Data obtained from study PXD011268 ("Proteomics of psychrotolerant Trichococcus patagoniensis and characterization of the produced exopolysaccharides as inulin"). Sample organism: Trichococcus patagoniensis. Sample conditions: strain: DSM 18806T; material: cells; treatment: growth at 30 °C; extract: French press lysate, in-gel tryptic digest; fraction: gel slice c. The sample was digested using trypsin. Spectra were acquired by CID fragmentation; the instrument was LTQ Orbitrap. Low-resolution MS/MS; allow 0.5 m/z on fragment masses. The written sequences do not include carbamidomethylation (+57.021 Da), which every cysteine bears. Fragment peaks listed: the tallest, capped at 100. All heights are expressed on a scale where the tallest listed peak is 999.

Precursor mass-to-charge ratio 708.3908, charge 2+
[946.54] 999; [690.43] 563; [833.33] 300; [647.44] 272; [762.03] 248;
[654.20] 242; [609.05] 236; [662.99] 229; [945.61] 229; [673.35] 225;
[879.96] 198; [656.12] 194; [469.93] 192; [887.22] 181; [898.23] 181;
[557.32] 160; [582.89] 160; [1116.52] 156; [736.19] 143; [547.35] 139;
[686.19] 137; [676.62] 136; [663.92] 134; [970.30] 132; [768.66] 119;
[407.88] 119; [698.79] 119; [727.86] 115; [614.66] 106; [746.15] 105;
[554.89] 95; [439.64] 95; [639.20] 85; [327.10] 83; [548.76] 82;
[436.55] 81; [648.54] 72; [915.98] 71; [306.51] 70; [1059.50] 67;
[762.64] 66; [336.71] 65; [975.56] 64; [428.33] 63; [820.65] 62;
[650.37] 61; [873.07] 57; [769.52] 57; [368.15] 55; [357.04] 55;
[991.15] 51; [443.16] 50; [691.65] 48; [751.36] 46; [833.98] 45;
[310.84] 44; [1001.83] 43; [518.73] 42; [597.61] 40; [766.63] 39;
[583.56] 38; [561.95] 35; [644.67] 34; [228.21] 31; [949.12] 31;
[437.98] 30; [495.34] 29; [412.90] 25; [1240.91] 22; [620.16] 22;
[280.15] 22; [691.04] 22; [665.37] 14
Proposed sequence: LWGIIADEPVFR (0.99)
PTMs: none; Calculated mass: 1414.7609 Da; Precursor error: +4.3 ppm; Share of listed intensity explained: 29%; Bond coverage: 6 of 11; Organism: Trichococcus patagoniensis; Residues the ladder does not order: L1-W2, D7-E8, P9-R12
Assigned peaks:
946.54	y8
833.33	y7
762.03	y6
654.20	b6
469.93	b4
898.23	b8
1116.52	y10
1059.50	y9
357.04	b3
751.36	b7-H2O